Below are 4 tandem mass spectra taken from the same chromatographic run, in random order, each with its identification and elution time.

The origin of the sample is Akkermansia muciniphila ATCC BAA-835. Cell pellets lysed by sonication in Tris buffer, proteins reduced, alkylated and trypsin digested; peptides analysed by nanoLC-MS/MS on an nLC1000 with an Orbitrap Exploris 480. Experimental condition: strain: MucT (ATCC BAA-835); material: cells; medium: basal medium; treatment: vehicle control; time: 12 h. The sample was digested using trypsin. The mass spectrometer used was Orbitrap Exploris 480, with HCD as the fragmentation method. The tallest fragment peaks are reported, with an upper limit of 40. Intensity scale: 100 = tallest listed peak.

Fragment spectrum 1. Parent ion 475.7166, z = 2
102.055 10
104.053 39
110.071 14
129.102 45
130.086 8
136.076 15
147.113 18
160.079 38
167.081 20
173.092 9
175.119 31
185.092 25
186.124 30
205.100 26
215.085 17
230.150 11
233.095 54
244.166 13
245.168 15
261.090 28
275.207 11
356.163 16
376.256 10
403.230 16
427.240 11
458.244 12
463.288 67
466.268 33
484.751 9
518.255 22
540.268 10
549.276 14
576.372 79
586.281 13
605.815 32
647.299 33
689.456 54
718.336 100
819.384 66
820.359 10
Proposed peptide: MTAEDVER
Estimated confidence: 0.99
Close rivals: none found
Fragment assignments: imm E (102.055), imm M (104.053), y1 (175.119), a2 (205.100), b2-H2O (215.085), b2 (233.095), y3 (403.230), y4 (518.255), y5 (647.299), y6 (718.336), y7 (819.384)
Probable co-eluting peptide: EMILSTKK, charge 2, m/z 475.27; its peaks: y1 (147.113), b2 (261.090), y2 (275.207), y3 (376.256), y4 (463.288), y5 (576.372), y6 (689.456)
RT (min): 11.3

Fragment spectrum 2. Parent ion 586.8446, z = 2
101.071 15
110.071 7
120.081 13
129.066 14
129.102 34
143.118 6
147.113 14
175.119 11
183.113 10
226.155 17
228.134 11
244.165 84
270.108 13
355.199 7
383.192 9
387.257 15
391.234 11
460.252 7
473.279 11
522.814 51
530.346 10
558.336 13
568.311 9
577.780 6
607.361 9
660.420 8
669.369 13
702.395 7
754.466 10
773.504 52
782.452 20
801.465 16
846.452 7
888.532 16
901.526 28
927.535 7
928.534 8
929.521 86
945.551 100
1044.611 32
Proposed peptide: GAVGDIRIFPK
Estimated confidence: 0.99
Close rivals: none found
Fragment assignments: a2 (101.071), imm F (120.081), b2 (129.066), y1-H2O (129.102), y1 (147.113), y2-H2O (226.155), b3 (228.134), y2 (244.165), y6++ (387.257), y3 (391.234), y8++ (473.279), y9++ (522.814), internal IRIF (530.346), y10++ (558.336), y5 (660.420), b7 (669.369), y6 (773.504), b8 (782.452), y7 (888.532), a9 (901.526), y8-H2O (927.535), y8-NH3 (928.534), b9 (929.521), y8 (945.551), y9 (1044.611)
RT (min): 26.1

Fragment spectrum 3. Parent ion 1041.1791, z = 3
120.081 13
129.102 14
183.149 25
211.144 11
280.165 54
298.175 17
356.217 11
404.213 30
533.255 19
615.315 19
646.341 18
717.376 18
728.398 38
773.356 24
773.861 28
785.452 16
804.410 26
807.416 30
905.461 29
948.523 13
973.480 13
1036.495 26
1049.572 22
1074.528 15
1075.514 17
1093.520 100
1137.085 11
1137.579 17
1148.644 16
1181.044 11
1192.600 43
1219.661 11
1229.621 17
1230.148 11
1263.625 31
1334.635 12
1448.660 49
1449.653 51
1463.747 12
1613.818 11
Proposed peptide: FPEVAAIGGMTMGADPISLAVGMTSALEGAEK
Estimated confidence: 0.99
Close rivals: none found
Fragment assignments: imm F (120.081), y1-H2O (129.102), internal PI-CO (183.149), internal PI (211.144), internal PIS-H2O (280.165), internal PIS (298.175), y4 (404.213), y5 (533.255), b6 (615.315), y6 (646.341), y7 (717.376), b7 (728.398), y8 (804.410), y9 (905.461), b10 (973.480), y10 (1036.495), b11 (1074.528), y11-H2O (1075.514), y11 (1093.520), y12 (1192.600), y13 (1263.625), b15 (1448.660), b15 iso1 (1449.653), y15 (1463.747)
RT (min): 56.3

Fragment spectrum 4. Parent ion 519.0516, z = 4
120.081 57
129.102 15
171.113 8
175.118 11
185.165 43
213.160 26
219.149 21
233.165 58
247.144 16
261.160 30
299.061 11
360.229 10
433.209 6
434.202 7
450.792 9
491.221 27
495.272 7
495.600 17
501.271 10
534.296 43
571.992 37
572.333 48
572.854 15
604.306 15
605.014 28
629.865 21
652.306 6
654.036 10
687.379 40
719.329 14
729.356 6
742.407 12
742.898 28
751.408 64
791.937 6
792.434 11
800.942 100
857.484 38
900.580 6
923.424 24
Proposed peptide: IFVIVQDDKDLSKAIGRR
Estimated confidence: 0.99
Close rivals: none found
Fragment assignments: imm F (120.081), y1 (175.118), internal VI-CO (185.165), internal VI (213.160), internal FV-CO (219.149), a2 (233.165), internal FV (247.144), b2 (261.160), b3 (360.229), y8++ (450.792), y14+++ (534.296), y15+++ (571.992), y16+++ (605.014), y11++ (629.865), y17+++ (654.036), b13-H2O++ (742.407), b13-NH3++ (742.898), b13++ (751.408), y14-H2O++ (791.937), y14-NH3++ (792.434), y14++ (800.942), y15++ (857.484), y8 (900.580)
Probable co-eluting peptide: IGFDLGGSDR, charge 2, m/z 518.76; its peaks: b2 (171.113), b4 (433.209), y4 (434.202), y5 (491.221), y6 (604.306), y7 (719.329), y9 (923.424)
RT (min): 27.4